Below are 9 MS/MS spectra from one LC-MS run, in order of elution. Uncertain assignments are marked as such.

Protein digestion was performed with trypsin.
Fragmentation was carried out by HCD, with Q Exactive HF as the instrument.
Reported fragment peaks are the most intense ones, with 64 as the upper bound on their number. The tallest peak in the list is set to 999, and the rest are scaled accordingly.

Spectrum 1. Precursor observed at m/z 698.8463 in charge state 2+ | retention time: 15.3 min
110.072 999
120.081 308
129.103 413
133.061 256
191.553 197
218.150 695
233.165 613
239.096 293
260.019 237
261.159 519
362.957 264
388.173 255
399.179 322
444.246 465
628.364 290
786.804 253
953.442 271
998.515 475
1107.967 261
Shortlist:
1. FNHPQEVTPEAK (80%)
2. something else (20%)
Assigned peaks: 218.150 (y2), 444.246 (y4), 998.515 (y9), 399.179 (b3), 953.442 (b8), 129.103 (y1-H2O), 110.072 (H immonium), 120.081 (F immonium)

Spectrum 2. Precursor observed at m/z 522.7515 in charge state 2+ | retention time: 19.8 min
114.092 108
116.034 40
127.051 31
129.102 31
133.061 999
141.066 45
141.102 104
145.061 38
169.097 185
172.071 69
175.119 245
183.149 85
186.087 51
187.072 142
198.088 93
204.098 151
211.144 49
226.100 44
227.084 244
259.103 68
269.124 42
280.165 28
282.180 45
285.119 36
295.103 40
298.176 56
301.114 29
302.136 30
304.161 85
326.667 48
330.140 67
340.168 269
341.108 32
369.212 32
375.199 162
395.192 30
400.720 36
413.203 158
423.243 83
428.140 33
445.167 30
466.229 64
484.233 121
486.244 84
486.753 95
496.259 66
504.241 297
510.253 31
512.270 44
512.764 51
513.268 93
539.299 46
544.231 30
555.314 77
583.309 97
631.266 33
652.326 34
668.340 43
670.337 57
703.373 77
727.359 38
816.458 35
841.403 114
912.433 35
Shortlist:
1. APLSDVSGNAN (99%)
Calculated monoisotopic mass: 1043.4884 Da
Specificity: one end was not made by the enzyme
Assigned peaks: 133.061 (y1), 204.098 (y2), 169.097 (b2), 282.180 (b3), 369.212 (b4), 484.233 (b5), 583.309 (b6), 670.337 (b7), 727.359 (b8), 841.403 (b9), 912.433 (b10), 116.034 (y1-NH3), 186.087 (y2-H2O), 187.072 (y2-NH3), 301.114 (y3-NH3), 445.167 (y5-NH3), 544.231 (y6-NH3), 466.229 (b5-H2O), 652.326 (b7-H2O), 141.102 (a2), 555.314 (a6), 127.051 (internal SG-H2O), 145.061 (internal SG), 172.071 (internal GN), 183.149 (internal PL-CO), 211.144 (internal PL), 259.103 (internal SGN), 280.165 (internal PLS-H2O), 298.176 (internal PLS), 302.136 (internal SDV), 330.140 (internal SGNA), 413.203 (internal PLSD), 512.270 (internal PLSDV)

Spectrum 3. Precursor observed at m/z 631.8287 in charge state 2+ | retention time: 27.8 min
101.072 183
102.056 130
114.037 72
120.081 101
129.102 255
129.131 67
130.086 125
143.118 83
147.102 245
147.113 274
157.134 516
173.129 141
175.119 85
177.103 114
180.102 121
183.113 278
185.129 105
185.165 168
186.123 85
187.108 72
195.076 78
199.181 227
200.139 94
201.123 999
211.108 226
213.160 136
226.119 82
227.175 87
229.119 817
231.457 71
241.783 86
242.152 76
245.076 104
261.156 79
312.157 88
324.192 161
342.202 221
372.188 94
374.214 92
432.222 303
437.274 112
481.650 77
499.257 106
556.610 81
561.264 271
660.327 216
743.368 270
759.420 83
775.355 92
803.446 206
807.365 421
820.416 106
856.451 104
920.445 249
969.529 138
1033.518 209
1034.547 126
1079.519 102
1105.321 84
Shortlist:
1. EVLIM(+15.99)VEGNNK via the M+1 peak (99%)
Calculated monoisotopic mass: 1260.6384 Da
Assigned peaks: 147.113 (y1), 261.156 (y2), 432.222 (y4), 561.264 (y5), 660.327 (y6), 807.365 (y7), 920.445 (y8), 229.119 (b2), 342.202 (b3), 129.102 (y1-H2O), 130.086 (y1-NH3), 743.368 (y7-CH4SO), 856.451 (y8-CH4SO), 211.108 (b2-H2O), 324.192 (b3-H2O), 437.274 (b4-H2O), 102.056 (a1), 201.123 (a2), 185.165 (internal VL-CO), 199.181 (internal LI-CO), 213.160 (internal VL), 227.175 (internal LI)

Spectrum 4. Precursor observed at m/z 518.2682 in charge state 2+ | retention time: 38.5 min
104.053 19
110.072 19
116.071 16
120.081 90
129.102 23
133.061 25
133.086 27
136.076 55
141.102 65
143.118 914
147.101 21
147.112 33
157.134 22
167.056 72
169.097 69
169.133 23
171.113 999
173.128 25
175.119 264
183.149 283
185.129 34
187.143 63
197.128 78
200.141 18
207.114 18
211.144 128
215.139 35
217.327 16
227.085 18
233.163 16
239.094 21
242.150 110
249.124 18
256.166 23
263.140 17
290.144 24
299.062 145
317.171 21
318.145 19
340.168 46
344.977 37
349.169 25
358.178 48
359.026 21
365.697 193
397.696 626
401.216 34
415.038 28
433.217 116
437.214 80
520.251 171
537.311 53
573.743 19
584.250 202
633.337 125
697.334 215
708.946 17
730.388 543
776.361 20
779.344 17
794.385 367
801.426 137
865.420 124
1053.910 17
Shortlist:
1. GLAPLM(+15.99)FDR (99%)
Calculated monoisotopic mass: 1034.5219 Da
Specificity: one end was not made by the enzyme
Assigned peaks: 175.119 (y1), 290.144 (y2), 437.214 (y3), 584.250 (y4), 697.334 (y5), 349.169 (y5²⁺), 794.385 (y6), 397.696 (y6²⁺), 865.420 (y7), 433.217 (y7²⁺), 171.113 (b2), 242.150 (b3), 520.251 (y4-CH4SO), 633.337 (y5-CH4SO), 317.171 (y5-CH4SO²⁺), 340.168 (y5-H2O²⁺), 730.388 (y6-CH4SO), 365.697 (y6-CH4SO²⁺), 801.426 (y7-CH4SO), 401.216 (y7-CH4SO²⁺), 143.118 (a2), 141.102 (internal AP-CO), 157.134 (internal LA-CO), 169.097 (internal AP), 183.149 (internal PL-CO), 185.129 (internal LA), 211.144 (internal PL), 358.178 (internal PLM(+15.99)), 104.053 (M immonium), 120.081 (F immonium)

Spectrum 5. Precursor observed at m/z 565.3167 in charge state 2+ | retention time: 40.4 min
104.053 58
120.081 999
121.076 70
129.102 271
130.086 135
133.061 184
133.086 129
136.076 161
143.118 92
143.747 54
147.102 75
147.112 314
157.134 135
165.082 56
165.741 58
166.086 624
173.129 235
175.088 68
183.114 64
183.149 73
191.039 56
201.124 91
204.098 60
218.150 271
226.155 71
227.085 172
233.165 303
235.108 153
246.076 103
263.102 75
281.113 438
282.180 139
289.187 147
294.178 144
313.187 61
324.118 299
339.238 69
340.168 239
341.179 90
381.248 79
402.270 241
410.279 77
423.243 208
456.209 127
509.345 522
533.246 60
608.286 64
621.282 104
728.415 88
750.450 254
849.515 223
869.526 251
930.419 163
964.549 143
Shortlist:
1. KPIAVPSGVDF (99%)
Calculated monoisotopic mass: 1128.6179 Da
Specificity: one end was not made by the enzyme
Assigned peaks: 166.086 (y1), 281.113 (y2), 621.282 (y6), 226.155 (b2), 339.238 (b3), 410.279 (b4), 509.345 (b5), 750.450 (b8), 849.515 (b9), 964.549 (b10), 263.102 (y2-H2O), 282.180 (internal PIA), 341.179 (internal VPSG), 381.248 (internal PIAV), 456.209 (internal PSGVD), 120.081 (F immonium)

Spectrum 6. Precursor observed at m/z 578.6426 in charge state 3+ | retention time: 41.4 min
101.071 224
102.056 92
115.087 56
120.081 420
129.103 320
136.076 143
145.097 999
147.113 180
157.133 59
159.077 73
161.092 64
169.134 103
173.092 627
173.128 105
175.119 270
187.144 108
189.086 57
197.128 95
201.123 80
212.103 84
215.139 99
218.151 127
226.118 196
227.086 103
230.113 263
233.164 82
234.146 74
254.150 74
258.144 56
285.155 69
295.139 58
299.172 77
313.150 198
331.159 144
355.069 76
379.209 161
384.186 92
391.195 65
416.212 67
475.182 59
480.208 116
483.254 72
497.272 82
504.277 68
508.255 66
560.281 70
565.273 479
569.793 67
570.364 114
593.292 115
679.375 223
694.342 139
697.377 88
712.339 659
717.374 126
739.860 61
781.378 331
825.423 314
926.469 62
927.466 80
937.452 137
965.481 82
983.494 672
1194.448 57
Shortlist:
1. VPQSALTVGVSTIM(+15.99)DAK via the M+1 peak (99%)
Calculated monoisotopic mass: 1731.9077 Da
Assigned peaks: 147.113 (y1), 218.151 (y2), 480.208 (y4), 593.292 (y5), 694.342 (y6), 781.378 (y7), 391.195 (y7²⁺), 937.452 (y9), 197.128 (b2), 483.254 (b5), 697.377 (b7), 129.103 (y1-H2O), 201.123 (y2-NH3), 416.212 (y4-CH4SO), 717.374 (y7-CH4SO), 560.281 (y11-H2O²⁺), 679.375 (b7-H2O), 169.134 (a2), 101.071 (Q immonium)

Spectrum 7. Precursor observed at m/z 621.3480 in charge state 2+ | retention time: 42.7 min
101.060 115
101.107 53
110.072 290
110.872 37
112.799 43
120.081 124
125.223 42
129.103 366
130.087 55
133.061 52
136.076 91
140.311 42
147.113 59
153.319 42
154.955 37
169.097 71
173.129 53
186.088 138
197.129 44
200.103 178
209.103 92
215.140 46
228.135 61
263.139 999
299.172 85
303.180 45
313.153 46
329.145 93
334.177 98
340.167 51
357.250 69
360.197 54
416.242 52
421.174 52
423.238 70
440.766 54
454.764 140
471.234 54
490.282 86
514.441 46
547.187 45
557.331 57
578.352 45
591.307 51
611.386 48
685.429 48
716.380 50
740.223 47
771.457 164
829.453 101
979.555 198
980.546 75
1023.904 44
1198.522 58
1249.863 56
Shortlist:
1. KSDIITLHAPF (70%)
2. something else (30%)
Assigned peaks: 263.139 (y2), 334.177 (y3), 471.234 (y4), 557.331 (b5), 771.457 (b7), 454.764 (b8²⁺), 979.555 (b9), 490.282 (b9²⁺), 313.153 (b3-H2O), 101.107 (a1), 169.097 (internal AP), 197.129 (internal IT-H2O), 209.103 (internal HA), 215.140 (internal IT), 423.238 (internal TLHA), 110.072 (H immonium), 120.081 (F immonium)

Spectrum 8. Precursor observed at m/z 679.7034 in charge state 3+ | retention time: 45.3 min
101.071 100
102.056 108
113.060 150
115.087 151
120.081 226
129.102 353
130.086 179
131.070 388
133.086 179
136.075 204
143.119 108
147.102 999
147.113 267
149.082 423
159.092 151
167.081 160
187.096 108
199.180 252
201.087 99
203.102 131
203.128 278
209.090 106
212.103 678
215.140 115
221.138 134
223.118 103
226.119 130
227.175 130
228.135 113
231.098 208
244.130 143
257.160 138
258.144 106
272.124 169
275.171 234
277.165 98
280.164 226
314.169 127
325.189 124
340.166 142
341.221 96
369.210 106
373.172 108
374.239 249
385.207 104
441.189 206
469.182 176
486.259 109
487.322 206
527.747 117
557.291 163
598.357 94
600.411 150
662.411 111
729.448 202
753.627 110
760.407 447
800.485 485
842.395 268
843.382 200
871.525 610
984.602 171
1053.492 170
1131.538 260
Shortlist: not identified

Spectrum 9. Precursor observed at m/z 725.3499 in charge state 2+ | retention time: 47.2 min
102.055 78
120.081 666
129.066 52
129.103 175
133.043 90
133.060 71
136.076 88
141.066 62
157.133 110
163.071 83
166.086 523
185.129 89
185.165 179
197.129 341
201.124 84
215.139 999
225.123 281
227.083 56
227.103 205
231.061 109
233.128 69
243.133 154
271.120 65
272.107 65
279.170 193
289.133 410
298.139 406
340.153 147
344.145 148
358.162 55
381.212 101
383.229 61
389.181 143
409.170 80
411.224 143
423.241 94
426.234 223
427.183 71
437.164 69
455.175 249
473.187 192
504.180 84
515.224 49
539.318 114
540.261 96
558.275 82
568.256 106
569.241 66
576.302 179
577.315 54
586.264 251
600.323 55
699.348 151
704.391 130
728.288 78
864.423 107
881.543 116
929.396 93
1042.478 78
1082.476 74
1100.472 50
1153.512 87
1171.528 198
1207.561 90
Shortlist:
1. ELDDIC(+57.02)KPEAIF (99%)
Calculated monoisotopic mass: 1448.6857 Da
Specificity: one end was not made by the enzyme
Assigned peaks: 166.086 (y1), 279.170 (y2), 576.302 (y5), 704.391 (y6), 864.423 (y7), 1207.561 (y10), 243.133 (b2), 358.162 (b3), 473.187 (b4), 586.264 (b5), 1100.472 (b9), 1171.528 (b10), 225.123 (b2-H2O), 340.153 (b3-H2O), 455.175 (b4-H2O), 568.256 (b5-H2O), 728.288 (b6-H2O), 1082.476 (b9-H2O), 1153.512 (b10-H2O), 102.055 (a1), 215.139 (a2), 558.275 (a5), 157.133 (internal AI-CO), 185.129 (internal AI), 227.103 (internal PE), 231.061 (internal DD), 289.133 (internal C(+57.02)K), 298.139 (internal PEA), 344.145 (internal LDD), 411.224 (internal PEAI), 426.234 (internal KPEA), 515.224 (internal C(+57.02)KPE), 120.081 (F immonium), 133.043 (C(cam) immonium)